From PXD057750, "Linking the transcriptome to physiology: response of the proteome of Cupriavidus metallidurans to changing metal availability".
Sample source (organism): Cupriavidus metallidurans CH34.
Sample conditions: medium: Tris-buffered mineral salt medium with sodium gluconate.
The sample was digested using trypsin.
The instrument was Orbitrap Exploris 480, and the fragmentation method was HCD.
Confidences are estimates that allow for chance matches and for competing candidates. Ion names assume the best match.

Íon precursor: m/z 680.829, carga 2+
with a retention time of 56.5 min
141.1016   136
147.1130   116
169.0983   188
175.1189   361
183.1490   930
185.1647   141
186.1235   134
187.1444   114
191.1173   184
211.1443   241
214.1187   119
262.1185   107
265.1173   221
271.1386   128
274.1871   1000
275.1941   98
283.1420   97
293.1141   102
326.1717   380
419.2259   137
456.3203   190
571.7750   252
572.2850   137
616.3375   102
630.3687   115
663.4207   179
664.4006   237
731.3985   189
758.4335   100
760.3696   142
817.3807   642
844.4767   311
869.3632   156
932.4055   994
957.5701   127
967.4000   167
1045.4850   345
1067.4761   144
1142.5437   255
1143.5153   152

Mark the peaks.
* 175.1189 = y1
* 274.1871 = y2
* 817.3807 = y9
* 932.4055 = y10
* 1045.4850 = y11
* 1142.5437 = y12
* 571.7750 = y12²⁺
* 191.1173 = a2
* 141.1016 = internal-AP-CO
* 169.0983 = internal-AP
* 183.1490 = internal-PL-CO
* 211.1443 = internal-PL
* 326.1717 = internal-PLD

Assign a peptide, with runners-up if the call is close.
FAPLDGGGEGADVR (99%)

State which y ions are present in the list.
y1, y2, y9, y10, y11 and y12.

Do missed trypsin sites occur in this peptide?
No, none.

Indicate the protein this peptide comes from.
Ssterase/lipase (Rmet_1843, Q1LMA4), residues 259 to 272.

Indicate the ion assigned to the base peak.
For m/z 274.1871, the assignment is y2: the last 2 residues (VR), charge 1+.